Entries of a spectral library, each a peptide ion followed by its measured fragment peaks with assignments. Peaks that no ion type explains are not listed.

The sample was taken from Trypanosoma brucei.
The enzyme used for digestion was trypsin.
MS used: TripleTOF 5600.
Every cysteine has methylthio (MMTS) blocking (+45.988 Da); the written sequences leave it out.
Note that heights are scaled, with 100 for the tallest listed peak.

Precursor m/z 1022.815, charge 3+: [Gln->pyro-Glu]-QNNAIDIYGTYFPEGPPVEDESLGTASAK
136.077 3 immonium Y
208.071 3 b2-H2O
227.100 3 internal PE
284.124 5 internal PEG
304.129 5 internal YGT-H2O
305.181 6 y3
312.130 3 a3
322.142 3 internal YGT
323.099 5 b3-NH3
340.125 48 b3
376.219 4 y4
383.168 16 a4
394.137 3 b4-NH3
411.159 71 b4
469.208 3 internal GTYF
477.268 3 y5
496.251 12 a5
507.221 3 b5-NH3
524.243 38 b5
534.289 10 y6
622.245 7 b6-NH3
639.272 43 b6
647.366 5 y7
724.355 6 a7
734.407 7 y8
752.356 34 b7
863.448 6 y9
915.415 15 b8
972.438 3 b9
978.474 10 y10
1055.479 5 b10-H2O
1073.477 3 b10
1107.518 16 y11
1218.544 13 b11-H2O
1303.643 18 y13
1400.685 57 y14
1457.708 7 y15
1586.766 4 y16
1665.789 7 y17-H2O
1683.803 100 y17
1830.871 17 y18
1993.941 3 y19
2151.996 10 y21
2315.065 15 y22
2543.197 4 y24
P(correct): 99%

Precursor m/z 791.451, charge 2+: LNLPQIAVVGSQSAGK
204.133 2 y2
211.109 4 b2-NH3
226.120 15 internal PQ
228.135 37 b2
275.172 2 y3
313.222 2 a3
339.204 12 internal LPQ
341.220 14 b3
362.205 4 y4
410.241 10 internal PQIA
421.249 2 b4-NH3
452.290 3 internal LPQI
453.243 1 internal NLPQ
490.264 3 y5
509.308 7 internal PQIAV
549.294 3 b5-NH3
566.326 5 b5
577.293 7 y6
608.378 4 internal PQIAVV
612.336 1 y13-H2O 2+
612.829 3 y13-NH3 2+
617.300 1 y7-NH3
621.345 53 y13 2+
634.316 36 y7
635.311 2 y7 M+1
651.421 3 a6
662.392 3 b6-NH3
677.887 17 y14 2+
679.411 13 b6
722.446 1 a7
733.389 40 y8
750.449 7 b7
832.453 34 y9
849.519 9 b8
903.485 59 y10
931.571 1 b9-NH3
948.584 5 b9
1005.618 2 b10
1016.573 29 y11
1127.613 2 y12-NH3
1144.636 7 y12
1224.665 3 y13-NH3
1241.681 100 y13
1354.788 4 y14
P(correct): 99%